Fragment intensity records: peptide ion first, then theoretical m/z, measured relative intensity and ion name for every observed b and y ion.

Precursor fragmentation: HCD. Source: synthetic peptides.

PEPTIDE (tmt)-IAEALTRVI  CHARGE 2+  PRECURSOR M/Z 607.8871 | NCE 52
132.102 | 40 y(1)
231.170 | 50 y(2)
343.254 | 370 b(1)
387.271 | 60 y(3)
414.291 | 330 b(2)
488.319 | 60 y(4)
492.806 | 20 b(7)++
542.340 | 90 b(8)++
543.334 | 999 b(3)
601.403 | 20 y(5)
614.371 | 739 b(4)
672.440 | 90 y(6)
727.455 | 150 b(5)
801.483 | 30 y(7)
828.503 | 40 b(6)
872.520 | 70 y(8)

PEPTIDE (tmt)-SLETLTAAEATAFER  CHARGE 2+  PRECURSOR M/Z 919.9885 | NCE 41
175.119 | 979 y(1)
304.162 | 110 y(2)
317.202 | 999 b(1)
430.286 | 440 b(2)
451.230 | 100 y(3)
522.267 | 160 y(4)
559.329 | 839 b(3)
623.315 | 100 y(5)
660.377 | 709 b(4)
694.352 | 470 y(6)
705.349 | 90 y(13)++
773.461 | 420 b(5)
823.394 | 80 y(7)
874.508 | 360 b(6)
894.432 | 140 y(8)
945.545 | 240 b(7)
965.469 | 200 y(9)
1016.583 | 220 b(8)
1066.516 | 250 y(10)
1145.625 | 130 b(9)
1179.600 | 170 y(11)
1216.662 | 50 b(10)
1280.648 | 220 y(12)
1317.710 | 20 b(11)
1409.691 | 110 y(13)
1522.775 | 80 y(14)

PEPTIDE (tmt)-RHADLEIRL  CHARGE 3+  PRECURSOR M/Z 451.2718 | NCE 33
132.102 | 30 y(1)
193.639 | 60 b(1)++
262.169 | 60 b(2)++
288.203 | 240 y(2)
297.687 | 40 b(3)++
355.201 | 999 b(4)++
386.271 | 90 b(1)
401.287 | 360 y(3)
411.743 | 130 b(5)++
476.264 | 859 b(6)++
483.772 | 80 y(8)++
530.330 | 250 y(4)
532.806 | 150 b(7)++
643.414 | 340 y(5)
709.394 | 10 b(4)
758.441 | 130 y(6)
829.478 | 80 y(7)
951.521 | 30 b(6)
966.537 | 20 y(8)

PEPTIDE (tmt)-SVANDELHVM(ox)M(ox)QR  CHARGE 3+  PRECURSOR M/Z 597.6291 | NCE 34
175.119 | 302 y(1)
303.178 | 349 y(2)
317.202 | 70 b(1)
416.271 | 186 b(2)
417.191 | 372 y(6)++
450.213 | 70 y(3)
473.733 | 163 y(7)++
487.308 | 186 b(3)
538.255 | 46 y(8)++
548.285 | 859 b(8)++
601.351 | 163 b(4)
671.337 | 93 b(10)++
696.317 | 256 y(5)
716.378 | 743 b(5)
808.884 | 46 b(12)++
833.376 | 139 y(6)
845.420 | 999 b(6)
958.504 | 790 b(7)

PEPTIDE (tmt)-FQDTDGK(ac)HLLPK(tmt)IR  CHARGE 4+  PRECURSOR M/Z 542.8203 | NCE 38
175.119 | 220 y(1)
288.203 | 20 y(2)
323.234 | 10 y(3)++
369.252 | 519 y(7)+++
371.760 | 400 y(4)++
377.239 | 220 b(1)
425.954 | 80 y(8)+++
428.303 | 460 y(5)++
444.961 | 240 y(9)+++
483.303 | 40 y(10)+++
484.845 | 939 y(6)++
505.297 | 220 b(2)
516.986 | 80 y(11)+++
553.374 | 999 y(7)++
600.796 | 110 b(8)++
620.324 | 500 b(3)
627.693 | 10 b(12)+++
638.427 | 70 y(8)++
657.338 | 40 b(9)++
665.387 | 10 b(13)+++
666.938 | 220 y(9)++
713.880 | 10 b(10)++
721.372 | 60 b(4)
724.451 | 120 y(10)++
742.514 | 220 y(4)
774.975 | 40 y(11)++
832.488 | 30 y(12)++
836.399 | 300 b(5)
855.598 | 120 y(5)
893.420 | 130 b(6)
896.518 | 10 y(13)++
968.682 | 60 y(6)
1063.526 | 130 b(7)
1105.741 | 20 y(7)

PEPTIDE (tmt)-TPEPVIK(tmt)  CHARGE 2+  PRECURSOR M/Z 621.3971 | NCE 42
331.218 | 999 b(1)
343.244 | 100 y(4)++
376.276 | 739 y(1)
489.360 | 480 y(2)
557.313 | 210 b(3)
588.428 | 70 y(3)
654.366 | 20 b(4)
685.481 | 639 y(4)
753.434 | 80 b(5)
814.524 | 40 y(5)
866.518 | 30 b(6)
911.576 | 270 y(6)

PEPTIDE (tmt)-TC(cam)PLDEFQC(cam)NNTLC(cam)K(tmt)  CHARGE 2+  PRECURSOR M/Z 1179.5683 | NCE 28
331.218 | 272 b(1)
376.276 | 272 y(1)
491.249 | 545 b(2)
536.306 | 363 y(2)
649.390 | 182 y(3)
701.385 | 182 b(4)
750.438 | 182 y(4)
816.412 | 999 b(5)
864.481 | 91 y(5)
945.455 | 182 b(6)
978.524 | 91 y(6)
1092.523 | 91 b(7)
1138.555 | 182 y(7)
1220.582 | 91 b(8)
1266.613 | 91 y(8)
1542.724 | 182 y(10)

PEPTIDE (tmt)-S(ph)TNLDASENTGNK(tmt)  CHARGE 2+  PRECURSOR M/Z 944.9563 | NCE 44
376.276 | 999 y(1)
397.169 | 250 b(1)
490.319 | 370 y(2)
498.216 | 20 b(2)
547.340 | 659 y(3)
612.259 | 100 b(3)
648.388 | 390 y(4)
762.431 | 240 y(5)
840.370 | 60 b(5)
891.473 | 90 y(6)
978.505 | 130 y(7)
1049.542 | 180 y(8)
1164.569 | 70 y(9)

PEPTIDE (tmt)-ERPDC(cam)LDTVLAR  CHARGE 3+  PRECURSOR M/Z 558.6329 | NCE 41
175.119 | 729 y(1)
246.156 | 80 y(2)
258.161 | 90 b(2)++
364.200 | 999 b(4)++
444.216 | 100 b(5)++
458.309 | 110 y(4)
500.758 | 70 b(6)++
558.271 | 939 b(7)++
559.356 | 559 y(5)
608.795 | 569 b(8)++
658.343 | 260 y(11)++
674.383 | 340 y(6)
714.871 | 50 b(10)++
727.394 | 70 b(4)
750.390 | 60 b(11)++
787.467 | 120 y(7)
947.498 | 220 y(8)
1062.525 | 50 y(9)
1115.535 | 80 b(7)
1159.578 | 110 y(10)
1216.583 | 80 b(8)
1315.651 | 20 b(9)